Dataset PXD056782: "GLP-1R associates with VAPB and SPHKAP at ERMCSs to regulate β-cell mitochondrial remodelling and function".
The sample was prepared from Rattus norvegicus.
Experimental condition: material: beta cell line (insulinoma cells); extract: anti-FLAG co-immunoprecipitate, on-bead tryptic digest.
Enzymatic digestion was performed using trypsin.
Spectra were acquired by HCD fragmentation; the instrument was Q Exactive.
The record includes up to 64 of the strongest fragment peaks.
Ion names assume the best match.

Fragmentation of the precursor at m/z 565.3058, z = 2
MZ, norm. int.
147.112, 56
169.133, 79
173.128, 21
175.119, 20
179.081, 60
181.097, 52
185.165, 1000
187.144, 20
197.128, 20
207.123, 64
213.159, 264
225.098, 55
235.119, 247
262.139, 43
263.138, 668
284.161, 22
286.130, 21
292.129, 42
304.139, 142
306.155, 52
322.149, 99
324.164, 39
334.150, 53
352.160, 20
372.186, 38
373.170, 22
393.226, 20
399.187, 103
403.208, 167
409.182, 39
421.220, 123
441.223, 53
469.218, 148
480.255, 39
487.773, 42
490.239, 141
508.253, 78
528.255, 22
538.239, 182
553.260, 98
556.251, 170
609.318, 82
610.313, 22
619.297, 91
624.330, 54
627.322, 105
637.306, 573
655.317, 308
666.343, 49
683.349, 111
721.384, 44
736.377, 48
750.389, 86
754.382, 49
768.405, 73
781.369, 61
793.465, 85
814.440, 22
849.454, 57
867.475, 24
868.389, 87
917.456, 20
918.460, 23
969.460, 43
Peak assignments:
185.165,a2+
263.138,y2+
213.159,b2+
469.218,internal FSPH
304.139,internal SPH-H2O
421.220,internal PHSV
683.349,y6+
322.149,internal SPH
750.389,b7-H2O+
768.405,b7+
849.454,b8-H2O+
306.155,internal HSV-H2O
409.182,internal SPHS
324.164,internal HSV
867.475,b8+
918.460,y8+ 13C
284.161,internal SVP
917.456,y8+
Putative peptide: LVFSPHSVPF
Reliability: long shot, 35%
Close rivals: -